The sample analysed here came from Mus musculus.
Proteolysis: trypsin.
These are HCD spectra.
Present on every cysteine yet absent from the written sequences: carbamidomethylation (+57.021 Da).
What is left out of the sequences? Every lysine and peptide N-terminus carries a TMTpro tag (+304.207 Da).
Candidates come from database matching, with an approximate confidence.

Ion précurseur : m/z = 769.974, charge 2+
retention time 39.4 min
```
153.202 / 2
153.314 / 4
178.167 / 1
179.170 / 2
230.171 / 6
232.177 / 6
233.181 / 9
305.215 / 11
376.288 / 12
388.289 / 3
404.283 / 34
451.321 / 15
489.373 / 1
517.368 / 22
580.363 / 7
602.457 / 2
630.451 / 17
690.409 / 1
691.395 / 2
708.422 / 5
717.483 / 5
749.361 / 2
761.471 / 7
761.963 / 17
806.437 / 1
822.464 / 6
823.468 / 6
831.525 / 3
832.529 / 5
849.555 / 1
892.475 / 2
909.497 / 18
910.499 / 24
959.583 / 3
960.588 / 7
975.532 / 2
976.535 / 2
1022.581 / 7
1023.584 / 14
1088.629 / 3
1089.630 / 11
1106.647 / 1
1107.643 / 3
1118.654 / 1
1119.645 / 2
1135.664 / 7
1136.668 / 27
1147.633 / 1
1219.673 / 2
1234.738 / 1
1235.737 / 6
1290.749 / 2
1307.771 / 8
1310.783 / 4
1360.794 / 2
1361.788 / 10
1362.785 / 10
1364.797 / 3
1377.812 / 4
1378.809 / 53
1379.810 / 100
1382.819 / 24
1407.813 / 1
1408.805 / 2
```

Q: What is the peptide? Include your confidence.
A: VLISNQEK [0.99]

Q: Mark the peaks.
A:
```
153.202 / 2 ?
153.314 / 4 ?
178.167 / 1 ?
179.170 / 2 ?
230.171 / 6 ?
232.177 / 6 ?
233.181 / 9 ?
305.215 / 11 cleaved tag
376.288 / 12 a1
388.289 / 3 ?
404.283 / 34 b1
451.321 / 15 y1
489.373 / 1 a2
517.368 / 22 b2
580.363 / 7 y2
602.457 / 2 a3
630.451 / 17 b3
690.409 / 1 y3-H2O
691.395 / 2 y3-NH3
708.422 / 5 y3
717.483 / 5 b4
749.361 / 2 ?
761.471 / 7 ?
761.963 / 17 ?
806.437 / 1 ?
822.464 / 6 y4
823.468 / 6 ?
831.525 / 3 b5
832.529 / 5 ?
849.555 / 1 ?
892.475 / 2 y5-NH3
909.497 / 18 y5
910.499 / 24 ?
959.583 / 3 b6
960.588 / 7 ?
975.532 / 2 ?
976.535 / 2 ?
1022.581 / 7 y6
1023.584 / 14 ?
1088.629 / 3 b7
1089.630 / 11 ?
1106.647 / 1 ?
1107.643 / 3 ?
1118.654 / 1 ?
1119.645 / 2 ?
1135.664 / 7 y7
1136.668 / 27 ?
1147.633 / 1 ?
1219.673 / 2 ?
1234.738 / 1 ?
1235.737 / 6 ?
1290.749 / 2 ?
1307.771 / 8 ?
1310.783 / 4 ?
1360.794 / 2 ?
1361.788 / 10 ?
1362.785 / 10 ?
1364.797 / 3 ?
1377.812 / 4 ?
1378.809 / 53 ?
1379.810 / 100 ?
1382.819 / 24 ?
1407.813 / 1 ?
1408.805 / 2 ?
```

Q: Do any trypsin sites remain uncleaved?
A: Missed cleavages: none.

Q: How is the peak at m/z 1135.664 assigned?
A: m/z 1135.664, ion y7, the last 7 residues (LISNQEK), charge 1+.